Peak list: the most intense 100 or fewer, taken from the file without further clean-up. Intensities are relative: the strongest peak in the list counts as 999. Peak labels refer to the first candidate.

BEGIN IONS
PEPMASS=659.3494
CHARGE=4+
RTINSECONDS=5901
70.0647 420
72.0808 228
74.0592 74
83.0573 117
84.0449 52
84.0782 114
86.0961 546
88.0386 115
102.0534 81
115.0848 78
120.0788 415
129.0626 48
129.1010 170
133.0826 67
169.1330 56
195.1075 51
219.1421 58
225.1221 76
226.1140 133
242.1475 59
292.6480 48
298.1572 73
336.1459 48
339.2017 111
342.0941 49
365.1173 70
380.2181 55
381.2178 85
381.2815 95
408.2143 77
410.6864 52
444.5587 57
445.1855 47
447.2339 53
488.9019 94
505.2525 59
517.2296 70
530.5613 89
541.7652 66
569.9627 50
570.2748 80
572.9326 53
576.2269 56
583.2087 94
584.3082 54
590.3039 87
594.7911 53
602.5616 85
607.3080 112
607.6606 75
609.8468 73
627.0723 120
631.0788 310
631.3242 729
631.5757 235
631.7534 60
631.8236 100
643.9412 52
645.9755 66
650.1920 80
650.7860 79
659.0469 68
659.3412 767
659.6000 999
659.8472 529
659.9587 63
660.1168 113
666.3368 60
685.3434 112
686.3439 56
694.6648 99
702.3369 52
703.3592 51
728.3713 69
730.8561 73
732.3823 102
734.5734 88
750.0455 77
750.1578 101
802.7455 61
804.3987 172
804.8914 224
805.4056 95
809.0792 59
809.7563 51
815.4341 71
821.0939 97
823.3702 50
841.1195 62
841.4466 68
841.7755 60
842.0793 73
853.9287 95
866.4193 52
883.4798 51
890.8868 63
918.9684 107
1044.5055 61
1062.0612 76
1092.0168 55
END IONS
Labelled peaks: imm. P at 70.0647 | imm. V at 72.0808 | y1++ at 74.0592 | imm. E-H2O at 84.0449 | imm. L/I at 86.0961 | imm. D at 88.0386 | imm. E at 102.0534 | imm. F at 120.0788 | y1-H2O at 129.1010 | y4++ at 292.6480 | b3 at 339.2017 | y10+++ at 444.5587 | y3 at 447.2339 | y14+++ at 607.3080 | precursor++++ at 659.3412 | y10++ at 666.3368 | y5 at 685.3434 | y5 13C at 686.3439 | y17+++ at 728.3713 | y11++ at 730.8561 | y12++ at 804.3987 | b7 at 815.4341 | y13++ at 853.9287 | b15++ at 918.9684
Call: IPQLTFDLVFEKEFELTHNWK (99%)
Mods: none
Calculated monoisotopic mass: 2633.3530 Da
Explained intensity: 33%
Backbone bonds with an ion: 12 of 20
Precursor neutral mass: 2633.368 Da
Order taken from the database: I1-Q3, T5-D7, K12-E15, N19-W20

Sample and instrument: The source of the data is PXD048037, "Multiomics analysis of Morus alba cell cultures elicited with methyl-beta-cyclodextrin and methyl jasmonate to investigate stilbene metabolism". Material from Morus alba was analysed. Sample conditions: material: suspension culture cells; extract: total protein, phenol extraction, tryptic digest; time: 48 h. Digest: trypsin. Run on 6550 iFunnel Q-TOF LC/MS, fragmented with CID.